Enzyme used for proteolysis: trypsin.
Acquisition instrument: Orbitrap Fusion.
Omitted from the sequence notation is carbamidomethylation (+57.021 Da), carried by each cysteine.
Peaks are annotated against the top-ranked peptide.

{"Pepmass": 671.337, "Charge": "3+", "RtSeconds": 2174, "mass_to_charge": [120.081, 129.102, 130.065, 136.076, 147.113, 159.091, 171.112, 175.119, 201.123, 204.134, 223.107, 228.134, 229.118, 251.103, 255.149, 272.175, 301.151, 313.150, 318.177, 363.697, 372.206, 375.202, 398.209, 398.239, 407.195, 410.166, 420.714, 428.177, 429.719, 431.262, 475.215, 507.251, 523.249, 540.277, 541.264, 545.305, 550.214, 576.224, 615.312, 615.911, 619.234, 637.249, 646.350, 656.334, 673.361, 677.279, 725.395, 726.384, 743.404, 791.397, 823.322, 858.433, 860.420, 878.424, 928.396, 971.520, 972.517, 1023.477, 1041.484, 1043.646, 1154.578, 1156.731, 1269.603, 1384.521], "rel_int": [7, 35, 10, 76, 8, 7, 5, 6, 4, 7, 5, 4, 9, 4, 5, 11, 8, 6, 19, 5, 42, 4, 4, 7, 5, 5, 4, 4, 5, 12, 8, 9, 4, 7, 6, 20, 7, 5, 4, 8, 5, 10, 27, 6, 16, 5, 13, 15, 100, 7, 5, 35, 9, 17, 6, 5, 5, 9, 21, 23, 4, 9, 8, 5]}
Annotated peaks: {"147.113": "y1", "204.134": "y2", "318.177": "y3", "431.262": "y4", "545.305": "y5", "646.350": "y6", "743.404": "y7", "372.206": "y7++", "858.433": "y8", "429.719": "y8++", "971.520": "y9", "791.397": "b7", "878.424": "b8", "1041.484": "b9", "1154.578": "b10", "1269.603": "b11", "129.102": "y1-H2O", "301.151": "y3-NH3", "725.395": "y7-H2O", "726.384": "y7-NH3", "363.697": "y7-NH3++", "420.714": "y8-H2O++", "860.420": "b8-H2O", "1023.477": "b9-H2O", "201.123": "int. LD-CO", "223.107": "int. SY-CO", "228.134": "int. NL", "229.118": "int. LD", "251.103": "int. SY", "313.150": "int. PTN", "428.177": "int. DPTN", "540.277": "int. PTNLN", "120.081": "F immonium", "136.076": "Y immonium", "972.517": "y9 13C"}
Likeliest peptide: LKFATDDSYLDPTNLNGK (confidence 99%)
PTMs: none
Calculated mass: 2010.9898 Da
Bond coverage: 11 of 17
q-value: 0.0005